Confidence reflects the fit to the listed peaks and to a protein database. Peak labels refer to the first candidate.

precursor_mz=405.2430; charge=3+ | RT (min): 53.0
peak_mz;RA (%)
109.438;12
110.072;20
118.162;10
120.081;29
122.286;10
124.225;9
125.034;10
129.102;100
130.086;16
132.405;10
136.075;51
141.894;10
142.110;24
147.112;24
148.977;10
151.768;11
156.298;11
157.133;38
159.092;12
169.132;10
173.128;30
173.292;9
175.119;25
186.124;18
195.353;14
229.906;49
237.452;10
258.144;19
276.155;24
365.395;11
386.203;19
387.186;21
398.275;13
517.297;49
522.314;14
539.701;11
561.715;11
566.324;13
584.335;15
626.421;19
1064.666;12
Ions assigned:
| m/z | ion |
|---|---|
| 129.102 | y1-H2O |
| 130.086 | y1-NH3 |
| 147.112 | y1 |
| 186.124 | b2 |
| 258.144 | y2-H2O |
| 276.155 | y2 |
| 386.203 | y3-H2O |
| 387.186 | y3-NH3 |
| 398.275 | b4 |
| 517.297 | y4 |
| 566.324 | b6-H2O |
| 584.335 | b6 |
Possible peptides:
* GKVLDAIIQEK [very high]
Mass error: -0.5 ppm
Matched intensity: 40%
Source protein: Structural maintenance of chromosomes protein 4 (SMC4, Q9NTJ3)
Position in protein: 597-607
Taxon: Homo sapiens

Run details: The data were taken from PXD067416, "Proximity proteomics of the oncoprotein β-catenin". Source organism: Homo sapiens. Enzymatic digestion was performed using trypsin. MS2 spectra: HCD, acquired on LTQ Orbitrap Velos.